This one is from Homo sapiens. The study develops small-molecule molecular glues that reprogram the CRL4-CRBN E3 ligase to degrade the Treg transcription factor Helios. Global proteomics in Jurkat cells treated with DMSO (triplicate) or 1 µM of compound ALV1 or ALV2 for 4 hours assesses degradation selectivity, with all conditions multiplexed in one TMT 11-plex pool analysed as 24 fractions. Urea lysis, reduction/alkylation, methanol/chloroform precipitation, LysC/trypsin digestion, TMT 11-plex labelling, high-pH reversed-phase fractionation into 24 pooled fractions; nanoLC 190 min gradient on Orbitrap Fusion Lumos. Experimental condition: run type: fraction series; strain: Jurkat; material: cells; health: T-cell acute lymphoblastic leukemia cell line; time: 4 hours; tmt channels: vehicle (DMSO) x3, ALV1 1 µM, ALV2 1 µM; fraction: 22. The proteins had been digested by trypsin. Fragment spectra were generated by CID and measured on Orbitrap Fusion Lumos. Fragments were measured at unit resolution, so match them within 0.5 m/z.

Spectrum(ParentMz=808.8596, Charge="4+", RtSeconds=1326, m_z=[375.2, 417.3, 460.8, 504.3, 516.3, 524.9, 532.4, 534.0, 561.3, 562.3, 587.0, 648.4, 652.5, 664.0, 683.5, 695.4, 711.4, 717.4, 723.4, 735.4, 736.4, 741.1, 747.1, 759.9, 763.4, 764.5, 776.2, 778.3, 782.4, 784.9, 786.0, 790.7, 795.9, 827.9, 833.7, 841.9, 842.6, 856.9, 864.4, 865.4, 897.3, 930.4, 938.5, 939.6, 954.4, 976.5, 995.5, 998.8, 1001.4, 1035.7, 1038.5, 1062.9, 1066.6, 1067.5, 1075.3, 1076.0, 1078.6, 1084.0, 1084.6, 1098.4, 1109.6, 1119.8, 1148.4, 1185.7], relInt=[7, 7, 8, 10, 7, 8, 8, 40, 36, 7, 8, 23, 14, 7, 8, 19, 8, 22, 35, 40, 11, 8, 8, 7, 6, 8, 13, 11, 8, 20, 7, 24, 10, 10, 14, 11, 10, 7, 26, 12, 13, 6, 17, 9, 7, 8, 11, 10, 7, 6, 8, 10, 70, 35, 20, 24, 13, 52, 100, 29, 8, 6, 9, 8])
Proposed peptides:
- (tmt)-QSSYS(fo)QQPYNNQGQQQNMESSGSQGGR | possible, 45%
- (tmt)-QSS(fo)YSQQPYNNQGQQQNMESSGSQGGR | unlikely, 15%
- (tmt)-QS(fo)SYSQQPYNNQGQQQNMESSGSQGGR | unlikely, 15%
The doubt is over which residue is modified.
Assigned peaks (first sequence): 417.3 -> y4, 504.3 -> y5, 532.4 -> b3, 534.0 -> b7^2, 561.3 -> y6, 562.3 -> y6 iso1, 648.4 -> y7, 683.5 -> y13^2, 695.4 -> b4, 717.4 -> y8-18, 735.4 -> y8, 736.4 -> y8 iso1, 776.2 -> y15^2, 782.4 -> a5, 864.4 -> y9, 865.4 -> y9 iso1, 897.3 -> y17^2, 938.5 -> b6, 939.6 -> b6 iso1, 995.5 -> y10, 998.8 -> b15^2, 1035.7 -> y19^2, 1038.5 -> a7, 1062.9 -> b16^2, 1066.6 -> b7, 1067.5 -> b7 iso1, 1084.0 -> y20^2, 1109.6 -> y11, 1119.8 -> b17^2, 1148.4 -> y21^2